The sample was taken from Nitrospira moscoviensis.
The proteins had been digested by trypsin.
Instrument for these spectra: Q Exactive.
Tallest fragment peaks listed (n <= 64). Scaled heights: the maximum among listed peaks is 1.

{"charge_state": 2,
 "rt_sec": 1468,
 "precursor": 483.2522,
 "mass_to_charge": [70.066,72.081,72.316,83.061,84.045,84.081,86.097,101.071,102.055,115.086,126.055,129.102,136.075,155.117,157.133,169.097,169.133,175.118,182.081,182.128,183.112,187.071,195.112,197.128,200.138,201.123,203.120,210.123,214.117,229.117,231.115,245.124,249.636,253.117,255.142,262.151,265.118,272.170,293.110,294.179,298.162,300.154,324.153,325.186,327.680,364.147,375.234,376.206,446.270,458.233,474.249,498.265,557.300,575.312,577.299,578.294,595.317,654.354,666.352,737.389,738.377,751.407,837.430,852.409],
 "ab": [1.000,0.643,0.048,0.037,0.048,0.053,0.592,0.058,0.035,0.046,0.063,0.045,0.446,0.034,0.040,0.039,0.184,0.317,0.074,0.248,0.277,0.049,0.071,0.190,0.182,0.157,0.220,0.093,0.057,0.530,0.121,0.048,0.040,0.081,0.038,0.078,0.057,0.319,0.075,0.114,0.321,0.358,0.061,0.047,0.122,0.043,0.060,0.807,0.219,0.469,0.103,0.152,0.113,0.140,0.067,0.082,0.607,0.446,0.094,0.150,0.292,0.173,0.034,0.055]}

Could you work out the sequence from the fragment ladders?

The precursor ion (m/z 483.2522, charge 2+) has a neutral mass of 964.490 Da.

For the y series, read from the C-terminus and start from water plus a proton (19.018):
y1 175.118: +156.100 = R
y2 262.151: +87.033 = S
y3 375.234: +113.083 = L/I
y4 446.270: +71.036 = A
y5 575.312: +129.042 = E
y6 738.377: +163.065 = Y
Last y ion to whole peptide (MH+): 227.12 = a gap that could be A + R, or L/I + N, or Q + V

Reading, N- to C-terminus: (227.12 Da)YEALSR (unresolved stretches are given as masses). Each L may be isoleucine.

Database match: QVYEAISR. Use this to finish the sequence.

QV weighs 227.127, for the gap of 227.12.
Its calculated mass is 964.498 Da, and the precursor gives 964.490.

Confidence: very strong, 99%
Peak labels: y1 = 175.12 | y2 = 262.15 | y3 = 375.23 | y4 = 446.27 | y5 = 575.31 | y6 = 738.38 | y2-NH3 = 245.12 | y5-H2O = 557.30 | b2-H2O = 210.12 | a1 = 101.07 | a2 = 200.14 | p-H2O^2 = 474.25 | YEA internal = 364.15 | V immonium = 72.08 | E-H2O immonium = 84.05 | L/I immonium = 86.10 | E immonium = 102.06 | Y immonium = 136.08
Another precursor seems to contribute: LDAAPPEPR/2 at m/z 483.26, with b2 = 229.12 | y2 = 272.17 | b3 = 300.15 | y4 = 498.27 | y5 = 595.32 | y6 = 666.35 | y7 = 737.39